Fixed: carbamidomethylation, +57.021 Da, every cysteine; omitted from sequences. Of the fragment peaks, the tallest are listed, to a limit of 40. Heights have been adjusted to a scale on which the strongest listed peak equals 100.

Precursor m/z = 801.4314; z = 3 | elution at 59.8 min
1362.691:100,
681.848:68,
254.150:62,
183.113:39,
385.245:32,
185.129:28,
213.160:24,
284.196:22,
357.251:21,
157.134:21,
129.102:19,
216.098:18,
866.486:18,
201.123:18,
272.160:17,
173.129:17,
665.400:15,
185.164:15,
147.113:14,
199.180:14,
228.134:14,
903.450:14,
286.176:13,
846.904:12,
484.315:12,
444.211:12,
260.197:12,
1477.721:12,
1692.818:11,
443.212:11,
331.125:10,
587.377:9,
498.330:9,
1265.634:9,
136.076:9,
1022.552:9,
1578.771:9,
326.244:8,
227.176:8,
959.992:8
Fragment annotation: y1 +K at 147.113 | y2 +L at 260.197 | y5 +YNK at 665.400 | y8 +EEV at 1022.552 | y11 +GGE at 1265.634 | y12 +P at 1362.691 | y12^2+ at 681.848 | y13 +D at 1477.721 | y14 +T at 1578.771 | y15 +N at 1692.818 | y15^2+ at 846.904 | y16^2+ +I at 903.450 | y17^2+ +L at 959.992 | b2 +VT at 201.123 | b3 +A at 272.160 | b4 +I at 385.245 | b5 +V at 484.315 | y1-H2O at 129.102 | b2-H2O at 183.113 | b3-H2O at 254.150 | a2 at 173.129 | a4 at 357.251 | int(AI-CO) at 157.134 | int(AI) at 185.129 | int(IV-CO) at 185.164 | int(LI-CO) at 199.180 | int(IV) at 213.160 | int(NT) at 216.098 | int(LI) at 227.176 | int(IN) at 228.134 | int(AIV) at 284.196 | int(TAI) at 286.176 | int(IVL) at 326.244 | int(NTD) at 331.125 | int(INTD) at 444.211 | imm(Y) at 136.076
Ranked matches:
1. VTAIVLINTDPGGEEEVYNKLK - 99%
Modified residues: none
Error: -0.7 ppm
Bond coverage: 14 of 21
Cleavage: one end was not made by the enzyme
Order taken from the database: V1-T2, G12-E14, E15-V17, Y18-K20

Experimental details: Experimental condition: organism: Metallosphaera javensis; material: whole cells; treatment: none (host monoculture). The peptides come from proteins digested with trypsin. Instrument: Orbitrap Exploris 480 (fragmentation by HCD).